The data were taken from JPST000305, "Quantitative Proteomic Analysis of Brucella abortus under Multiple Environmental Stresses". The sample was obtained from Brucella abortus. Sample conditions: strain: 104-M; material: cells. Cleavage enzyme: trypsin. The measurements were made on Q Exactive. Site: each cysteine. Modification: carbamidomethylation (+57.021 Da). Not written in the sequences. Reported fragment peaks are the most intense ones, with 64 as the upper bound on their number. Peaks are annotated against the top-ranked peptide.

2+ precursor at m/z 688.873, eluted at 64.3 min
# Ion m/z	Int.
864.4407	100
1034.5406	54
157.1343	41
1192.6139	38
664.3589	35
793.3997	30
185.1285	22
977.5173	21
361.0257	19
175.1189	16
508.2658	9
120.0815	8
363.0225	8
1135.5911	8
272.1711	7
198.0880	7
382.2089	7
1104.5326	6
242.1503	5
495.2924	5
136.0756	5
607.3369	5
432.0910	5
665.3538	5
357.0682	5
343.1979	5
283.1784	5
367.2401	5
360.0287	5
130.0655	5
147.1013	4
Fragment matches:
  175.1189 y1 +R
  508.2658 y3 +FW
  607.3369 y4 +V
  664.3589 y5 +G
  793.3997 y6 +E
  864.4407 y7 +A
  977.5173 y8 +I
  1034.5406 y9 +G
  1135.5911 y10 +T
  1192.6139 y11 +G
  185.1285 b2 +AL
  242.1503 b3 +G
  343.1979 b4 +T
  382.2089 b5-H2O
  495.2924 b6-H2O
  157.1343 a2
  120.0815 immonium F
Peptide: ALGTGIAEGVFWR
Confidence in the match: 99%
Modified residues: none | Chemical formula: C64H97N17O17 | Explained intensity: 82% | Backbone bonds with an ion: 10 of 12 | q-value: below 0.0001 | Protein match: Holo-[acyl-carrier-protein] synthase (acpS, Q57E83) | Species: Brucella abortus